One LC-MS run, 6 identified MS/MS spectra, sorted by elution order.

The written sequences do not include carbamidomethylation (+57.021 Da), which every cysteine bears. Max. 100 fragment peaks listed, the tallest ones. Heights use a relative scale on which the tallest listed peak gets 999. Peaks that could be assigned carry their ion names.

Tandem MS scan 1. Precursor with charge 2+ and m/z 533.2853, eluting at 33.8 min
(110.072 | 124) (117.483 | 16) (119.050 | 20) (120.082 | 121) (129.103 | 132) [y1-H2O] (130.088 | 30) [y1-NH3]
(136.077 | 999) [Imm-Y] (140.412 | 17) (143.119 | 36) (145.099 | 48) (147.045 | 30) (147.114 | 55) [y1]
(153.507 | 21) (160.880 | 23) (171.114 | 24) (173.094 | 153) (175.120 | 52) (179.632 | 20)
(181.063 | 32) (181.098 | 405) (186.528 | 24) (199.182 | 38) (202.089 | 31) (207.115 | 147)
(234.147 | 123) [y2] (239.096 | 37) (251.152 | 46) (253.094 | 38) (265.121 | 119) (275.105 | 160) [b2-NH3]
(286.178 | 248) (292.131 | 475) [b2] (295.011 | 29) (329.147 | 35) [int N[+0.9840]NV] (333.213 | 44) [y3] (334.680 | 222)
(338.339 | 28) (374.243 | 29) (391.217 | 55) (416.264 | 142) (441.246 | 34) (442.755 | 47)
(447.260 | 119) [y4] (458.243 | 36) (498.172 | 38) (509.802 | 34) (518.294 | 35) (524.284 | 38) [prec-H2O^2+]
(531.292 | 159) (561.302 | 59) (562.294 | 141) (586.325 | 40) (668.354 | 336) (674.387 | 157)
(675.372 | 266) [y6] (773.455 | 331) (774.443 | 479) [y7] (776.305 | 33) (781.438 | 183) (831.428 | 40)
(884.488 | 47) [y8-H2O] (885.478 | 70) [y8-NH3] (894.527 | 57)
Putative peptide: YQVIN[+0.9840]NVSK
Certainty: good, 95%
Runners-up: none
Modified residues: deamidation on N5
Theoretical neutral mass: 1064.5502 Da
Mass error: +5.5 ppm
Backbone bonds with an ion: 6 of 8
Protein: Anoctamin-6 (ANO6, Q4KMQ2)
Measured neutral mass: 1064.556 Da

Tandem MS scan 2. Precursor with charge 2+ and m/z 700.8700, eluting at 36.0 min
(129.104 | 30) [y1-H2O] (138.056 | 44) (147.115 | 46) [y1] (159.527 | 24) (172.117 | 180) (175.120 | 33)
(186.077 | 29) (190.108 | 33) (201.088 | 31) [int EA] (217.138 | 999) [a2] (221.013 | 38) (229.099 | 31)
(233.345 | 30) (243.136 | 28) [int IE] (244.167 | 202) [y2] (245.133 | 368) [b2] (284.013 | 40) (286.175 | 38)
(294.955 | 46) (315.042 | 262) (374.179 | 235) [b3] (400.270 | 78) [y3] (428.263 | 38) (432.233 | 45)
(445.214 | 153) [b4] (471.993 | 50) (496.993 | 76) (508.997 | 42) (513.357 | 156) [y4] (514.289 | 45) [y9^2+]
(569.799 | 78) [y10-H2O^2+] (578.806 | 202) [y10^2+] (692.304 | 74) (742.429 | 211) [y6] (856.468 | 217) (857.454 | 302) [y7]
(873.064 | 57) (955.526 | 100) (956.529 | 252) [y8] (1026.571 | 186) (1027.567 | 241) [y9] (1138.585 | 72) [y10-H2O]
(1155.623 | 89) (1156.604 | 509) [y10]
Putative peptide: MIEAVDNN[+0.9840]LRPK
Certainty: good, 90%
Runners-up: MIEAVDN[+0.9840]NLRPK [speculative, 10%]
The site of the modification is ambiguous.
Modified residues: deamidation on N8
Theoretical neutral mass: 1399.7130 Da
Mass error: +8.9 ppm
Backbone bonds with an ion: 9 of 11
Protein: Anoctamin-6 (ANO6, Q4KMQ2)
Measured neutral mass: 1399.725 Da

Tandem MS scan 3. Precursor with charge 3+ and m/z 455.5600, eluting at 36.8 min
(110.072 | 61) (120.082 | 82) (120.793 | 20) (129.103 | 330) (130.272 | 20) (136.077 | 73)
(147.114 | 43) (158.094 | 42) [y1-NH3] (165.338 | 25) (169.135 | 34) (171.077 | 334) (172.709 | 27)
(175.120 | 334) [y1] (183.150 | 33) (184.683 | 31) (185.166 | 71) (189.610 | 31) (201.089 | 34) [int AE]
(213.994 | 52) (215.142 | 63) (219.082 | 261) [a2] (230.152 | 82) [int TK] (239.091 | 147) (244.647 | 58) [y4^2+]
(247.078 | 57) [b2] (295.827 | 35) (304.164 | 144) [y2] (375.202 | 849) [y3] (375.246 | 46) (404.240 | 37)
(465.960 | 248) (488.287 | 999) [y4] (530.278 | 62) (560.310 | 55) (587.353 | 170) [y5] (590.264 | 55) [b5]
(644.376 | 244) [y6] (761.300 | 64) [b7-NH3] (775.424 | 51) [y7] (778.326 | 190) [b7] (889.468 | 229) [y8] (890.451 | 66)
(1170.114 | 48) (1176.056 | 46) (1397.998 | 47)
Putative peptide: DMTKNMGVIAER
Certainty: good, 90%
Runners-up: none
Modified residues: none
Theoretical neutral mass: 1363.6588 Da
Mass error: -0.5 ppm
Backbone bonds with an ion: 9 of 11
Protein: Anoctamin-6 (ANO6, Q4KMQ2)
Measured neutral mass: 1363.658 Da

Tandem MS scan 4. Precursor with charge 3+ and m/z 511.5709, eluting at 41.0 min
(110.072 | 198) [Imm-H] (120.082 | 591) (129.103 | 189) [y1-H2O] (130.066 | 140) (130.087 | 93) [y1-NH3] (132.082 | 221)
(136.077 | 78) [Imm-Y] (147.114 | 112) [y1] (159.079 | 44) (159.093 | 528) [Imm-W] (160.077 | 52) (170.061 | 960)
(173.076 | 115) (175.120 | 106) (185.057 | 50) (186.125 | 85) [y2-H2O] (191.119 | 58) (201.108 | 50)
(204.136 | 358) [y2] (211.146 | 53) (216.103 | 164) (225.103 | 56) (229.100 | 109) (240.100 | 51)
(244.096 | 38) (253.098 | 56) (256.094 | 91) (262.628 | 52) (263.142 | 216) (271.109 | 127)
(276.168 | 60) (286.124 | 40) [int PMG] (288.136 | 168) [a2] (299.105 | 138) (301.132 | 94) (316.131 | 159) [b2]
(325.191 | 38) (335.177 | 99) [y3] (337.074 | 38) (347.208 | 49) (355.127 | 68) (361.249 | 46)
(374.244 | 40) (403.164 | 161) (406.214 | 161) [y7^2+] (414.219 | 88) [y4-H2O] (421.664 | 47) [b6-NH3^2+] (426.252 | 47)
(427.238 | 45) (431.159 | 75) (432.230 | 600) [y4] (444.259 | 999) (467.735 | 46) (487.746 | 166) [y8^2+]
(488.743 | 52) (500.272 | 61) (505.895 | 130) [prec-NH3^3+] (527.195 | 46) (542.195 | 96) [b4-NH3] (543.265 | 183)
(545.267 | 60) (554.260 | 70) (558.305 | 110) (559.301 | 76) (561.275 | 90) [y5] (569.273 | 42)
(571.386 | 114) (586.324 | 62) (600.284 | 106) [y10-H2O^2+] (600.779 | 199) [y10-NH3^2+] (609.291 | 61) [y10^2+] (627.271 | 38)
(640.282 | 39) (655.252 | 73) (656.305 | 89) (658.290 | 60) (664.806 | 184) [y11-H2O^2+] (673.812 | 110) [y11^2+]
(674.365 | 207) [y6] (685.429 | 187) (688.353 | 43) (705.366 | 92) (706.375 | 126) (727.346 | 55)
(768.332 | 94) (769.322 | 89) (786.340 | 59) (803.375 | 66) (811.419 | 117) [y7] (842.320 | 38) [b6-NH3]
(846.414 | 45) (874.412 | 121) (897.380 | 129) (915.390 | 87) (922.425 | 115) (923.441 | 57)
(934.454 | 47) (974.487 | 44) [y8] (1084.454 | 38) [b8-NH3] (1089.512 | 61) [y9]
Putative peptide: WEQDYHLQ[+0.9840]PMGK
Certainty: firm, 99%
Runners-up: none
Modified residues: deamidation on Q8
Theoretical neutral mass: 1531.6766 Da
Mass error: +9.3 ppm
Backbone bonds with an ion: 11 of 11
Protein: Anoctamin-6 (ANO6, Q4KMQ2)
Measured neutral mass: 1531.691 Da

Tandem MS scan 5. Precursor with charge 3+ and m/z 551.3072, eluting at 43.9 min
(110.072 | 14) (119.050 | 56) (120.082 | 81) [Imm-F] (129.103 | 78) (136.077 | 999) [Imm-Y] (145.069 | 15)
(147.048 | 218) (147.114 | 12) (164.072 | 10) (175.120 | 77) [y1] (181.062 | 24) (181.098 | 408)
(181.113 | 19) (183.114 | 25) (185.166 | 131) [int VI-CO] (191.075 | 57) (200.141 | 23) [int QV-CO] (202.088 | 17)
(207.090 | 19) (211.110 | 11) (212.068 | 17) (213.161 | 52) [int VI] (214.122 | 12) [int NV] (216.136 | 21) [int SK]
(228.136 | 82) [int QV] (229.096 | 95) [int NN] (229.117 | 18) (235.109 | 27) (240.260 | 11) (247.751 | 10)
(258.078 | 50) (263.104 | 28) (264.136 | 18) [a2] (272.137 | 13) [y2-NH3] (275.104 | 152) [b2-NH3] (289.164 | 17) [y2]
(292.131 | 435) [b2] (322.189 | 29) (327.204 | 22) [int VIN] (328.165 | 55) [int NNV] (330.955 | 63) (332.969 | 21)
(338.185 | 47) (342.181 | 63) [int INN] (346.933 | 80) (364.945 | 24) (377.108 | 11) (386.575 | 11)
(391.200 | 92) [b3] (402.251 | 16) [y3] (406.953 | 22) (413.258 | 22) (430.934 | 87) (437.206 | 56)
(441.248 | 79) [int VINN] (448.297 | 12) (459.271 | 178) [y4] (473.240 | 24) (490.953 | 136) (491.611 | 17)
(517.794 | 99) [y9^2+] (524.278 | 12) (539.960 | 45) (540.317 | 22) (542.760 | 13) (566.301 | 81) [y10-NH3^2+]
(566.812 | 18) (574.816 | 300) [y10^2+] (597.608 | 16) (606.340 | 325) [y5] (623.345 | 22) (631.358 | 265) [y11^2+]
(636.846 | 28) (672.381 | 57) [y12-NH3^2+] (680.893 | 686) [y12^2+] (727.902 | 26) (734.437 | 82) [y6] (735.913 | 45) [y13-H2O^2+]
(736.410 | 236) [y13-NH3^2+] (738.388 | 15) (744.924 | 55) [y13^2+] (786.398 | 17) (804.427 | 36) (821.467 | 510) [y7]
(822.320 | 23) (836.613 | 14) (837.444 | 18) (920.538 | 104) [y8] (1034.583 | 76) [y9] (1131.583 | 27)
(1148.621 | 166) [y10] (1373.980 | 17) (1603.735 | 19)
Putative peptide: YQVINNVSKFGINR
Certainty: firm, 99%
Runners-up: none
Modified residues: none
Theoretical neutral mass: 1650.8842 Da
Mass error: +9.4 ppm
Backbone bonds with an ion: 13 of 13
Protein: Anoctamin-6 (ANO6, Q4KMQ2)
Measured neutral mass: 1650.900 Da

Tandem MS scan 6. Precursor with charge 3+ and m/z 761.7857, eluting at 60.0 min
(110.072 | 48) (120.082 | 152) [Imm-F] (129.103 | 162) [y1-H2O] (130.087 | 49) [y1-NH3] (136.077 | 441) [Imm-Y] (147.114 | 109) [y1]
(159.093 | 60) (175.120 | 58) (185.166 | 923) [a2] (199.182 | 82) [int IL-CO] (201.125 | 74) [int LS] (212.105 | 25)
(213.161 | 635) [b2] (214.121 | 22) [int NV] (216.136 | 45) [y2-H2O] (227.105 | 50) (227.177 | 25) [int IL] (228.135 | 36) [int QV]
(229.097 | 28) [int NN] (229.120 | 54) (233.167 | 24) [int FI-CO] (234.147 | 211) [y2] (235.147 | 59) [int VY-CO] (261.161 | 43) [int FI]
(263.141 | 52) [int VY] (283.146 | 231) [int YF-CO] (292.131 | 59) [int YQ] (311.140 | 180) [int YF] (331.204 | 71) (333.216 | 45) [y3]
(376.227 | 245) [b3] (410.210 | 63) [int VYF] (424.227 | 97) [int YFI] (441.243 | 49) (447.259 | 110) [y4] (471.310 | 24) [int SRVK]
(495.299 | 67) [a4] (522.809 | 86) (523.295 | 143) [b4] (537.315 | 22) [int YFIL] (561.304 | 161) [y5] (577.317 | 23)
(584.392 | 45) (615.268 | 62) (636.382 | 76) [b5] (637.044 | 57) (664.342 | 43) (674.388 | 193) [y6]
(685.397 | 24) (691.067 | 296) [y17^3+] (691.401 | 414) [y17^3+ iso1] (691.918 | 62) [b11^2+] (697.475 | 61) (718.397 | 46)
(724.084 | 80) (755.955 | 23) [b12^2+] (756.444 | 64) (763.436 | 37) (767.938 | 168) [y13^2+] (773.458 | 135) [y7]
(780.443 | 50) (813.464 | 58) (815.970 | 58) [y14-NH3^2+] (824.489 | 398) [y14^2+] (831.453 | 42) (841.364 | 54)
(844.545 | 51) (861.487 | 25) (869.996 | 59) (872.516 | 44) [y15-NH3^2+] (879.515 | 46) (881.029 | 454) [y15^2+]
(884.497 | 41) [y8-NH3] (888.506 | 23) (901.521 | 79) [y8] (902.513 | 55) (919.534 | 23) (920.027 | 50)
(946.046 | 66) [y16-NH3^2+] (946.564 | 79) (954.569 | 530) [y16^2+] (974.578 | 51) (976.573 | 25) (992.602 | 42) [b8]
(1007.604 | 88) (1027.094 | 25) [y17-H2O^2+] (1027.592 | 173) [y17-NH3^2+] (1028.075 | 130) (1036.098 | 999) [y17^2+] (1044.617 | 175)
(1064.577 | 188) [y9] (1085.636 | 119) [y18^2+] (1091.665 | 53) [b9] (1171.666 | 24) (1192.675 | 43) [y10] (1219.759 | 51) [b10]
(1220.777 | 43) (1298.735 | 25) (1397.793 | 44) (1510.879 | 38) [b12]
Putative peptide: IVYFILSRVKYQVINNVSK
Certainty: firm, 99%
Runners-up: none
Modified residues: none
Theoretical neutral mass: 2282.3151 Da
Mass error: +8.8 ppm
Backbone bonds with an ion: 17 of 18
Protein: Anoctamin-6 (ANO6, Q4KMQ2)
Measured neutral mass: 2282.335 Da

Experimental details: The sample is from Homo sapiens. The protease here was trypsin. Fragmentation type: HCD.